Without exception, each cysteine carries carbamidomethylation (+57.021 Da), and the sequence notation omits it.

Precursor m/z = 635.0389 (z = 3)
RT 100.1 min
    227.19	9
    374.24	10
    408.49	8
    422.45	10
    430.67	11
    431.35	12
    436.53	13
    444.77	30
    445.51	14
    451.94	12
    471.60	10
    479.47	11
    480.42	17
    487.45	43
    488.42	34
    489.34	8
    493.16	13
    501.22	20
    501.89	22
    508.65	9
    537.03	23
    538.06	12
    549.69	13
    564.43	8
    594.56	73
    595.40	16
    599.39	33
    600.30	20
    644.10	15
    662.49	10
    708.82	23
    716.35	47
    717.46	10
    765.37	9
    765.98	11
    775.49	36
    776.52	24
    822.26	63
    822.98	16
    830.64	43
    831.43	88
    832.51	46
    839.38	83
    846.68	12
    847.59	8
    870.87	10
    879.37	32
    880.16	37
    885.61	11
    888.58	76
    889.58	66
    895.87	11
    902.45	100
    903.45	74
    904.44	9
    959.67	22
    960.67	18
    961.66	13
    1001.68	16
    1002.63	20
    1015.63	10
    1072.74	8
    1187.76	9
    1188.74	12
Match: ILIAHLNLLADVENLNK (99%)
Molecular formula: C86H147N23O25 | Monoisotopic mass: 1902.0938 Da | Explained intensity: 56% | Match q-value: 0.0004 | Protein's organism: Mesomycoplasma hyopneumoniae
Matched peaks:
374.24  y3
716.35  y6
831.43  y7
902.45  y8
451.94  y8^2
1015.63  y9
839.38  y15^2
227.19  b2
775.49  b7
888.58  b8
444.77  b8^2
1001.68  b9
501.22  b9^2
1072.74  b10
537.03  b10^2
1187.76  b11
594.56  b11^2
644.10  b12^2
765.37  b14^2
822.26  b15^2
879.37  b16^2
717.46  y6 13C
832.51  y7 13C
903.45  y8 13C

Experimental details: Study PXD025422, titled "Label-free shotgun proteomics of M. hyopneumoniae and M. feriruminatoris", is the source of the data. Species listed for the study: Mesomycoplasma hyopneumoniae 232 and Mycoplasma feriruminatoris. Protein digestion was performed with trypsin. Mass spectrometer: LTQ Orbitrap Velos. Fragmentation method: CID. Fragment tolerance: 0.5 m/z.